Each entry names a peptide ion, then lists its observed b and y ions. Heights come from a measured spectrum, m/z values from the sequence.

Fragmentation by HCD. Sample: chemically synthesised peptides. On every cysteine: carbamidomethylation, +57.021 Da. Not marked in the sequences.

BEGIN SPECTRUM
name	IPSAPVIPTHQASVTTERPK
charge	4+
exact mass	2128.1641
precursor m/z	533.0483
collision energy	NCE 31
| mass/charge | relative abundance | Ion |
| ----- | ----- | ----- |
| 147.113 | 61 | y(1) |
| 211.144 | 112 | b(2) |
| 244.166 | 50 | y(2) |
| 265.158 | 12 | y(4)^2 |
| 298.176 | 27 | b(3) |
| 315.682 | 70 | y(5)^2 |
| 366.206 | 133 | y(6)^2 |
| 369.213 | 70 | b(4) |
| 400.267 | 53 | y(3) |
| 418.558 | 20 | y(11)^3 |
| 466.266 | 32 | b(5) |
| 484.592 | 125 | y(13)^3 |
| 494.775 | 21 | y(9)^2 |
| 507.293 | 14 | b(10)^2 |
| 522.286 | 36 | y(14)^3 |
| 529.309 | 140 | y(4) |
| 558.804 | 56 | y(10)^2 |
| 565.334 | 306 | b(6) |
| 571.322 | 34 | b(11)^2 |
| 587.660 | 293 | y(16)^3 |
| 606.840 | 42 | b(12)^2 |
| 611.339 | 47 | y(17)^3 |
| 627.333 | 161 | y(11)^2 |
| 629.343 | 18 | b(18)^3 |
| 630.357 | 295 | y(5) |
| 650.356 | 54 | b(13)^2 |
| 672.701 | 94 | y(19)^3 |
| 677.857 | 108 | y(12)^2 |
| 726.384 | 1000 | y(13)^2 |
| 731.405 | 294 | y(6) |
| 782.926 | 235 | y(14)^2 |
| 830.473 | 43 | y(7) |
| 832.460 | 71 | y(15)^2 |
| 880.986 | 217 | y(16)^2 |
| 916.505 | 41 | y(17)^2 |
| 917.505 | 85 | y(8) |
| 960.021 | 50 | y(18)^2 |
| 988.542 | 93 | y(9) |
| 1013.578 | 12 | b(10) |
| 1116.601 | 45 | y(10) |
| 1253.660 | 11 | y(11) |
| 1451.760 | 26 | y(13) |
END SPECTRUM

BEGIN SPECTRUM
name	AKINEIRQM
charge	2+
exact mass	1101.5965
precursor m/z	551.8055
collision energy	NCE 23
| mass/charge | relative abundance | Ion |
| ----- | ----- | ----- |
| 150.058 | 53 | y(1) |
| 200.139 | 574 | b(2) |
| 313.223 | 217 | b(3) |
| 434.218 | 141 | y(3) |
| 452.239 | 57 | y(7)^2 |
| 477.280 | 164 | b(8)^2 |
| 516.287 | 223 | y(8)^2 |
| 547.302 | 254 | y(4) |
| 556.309 | 78 | b(5) |
| 669.393 | 87 | b(6) |
| 676.345 | 152 | y(5) |
| 790.388 | 716 | y(6) |
| 825.494 | 70 | b(7) |
| 903.472 | 1000 | y(7) |
END SPECTRUM

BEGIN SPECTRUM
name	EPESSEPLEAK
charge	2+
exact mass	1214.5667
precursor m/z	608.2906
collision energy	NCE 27
| mass/charge | relative abundance | Ion |
| ----- | ----- | ----- |
| 147.113 | 192 | y(1) |
| 218.150 | 309 | y(2) |
| 227.103 | 44 | b(2) |
| 347.193 | 149 | y(3) |
| 356.145 | 38 | b(3) |
| 460.277 | 51 | y(4) |
| 543.769 | 271 | y(10)^2 |
| 557.329 | 1000 | y(5) |
| 686.372 | 341 | y(6) |
| 773.404 | 480 | y(7) |
| 860.436 | 398 | y(8) |
| 989.479 | 183 | y(9) |
END SPECTRUM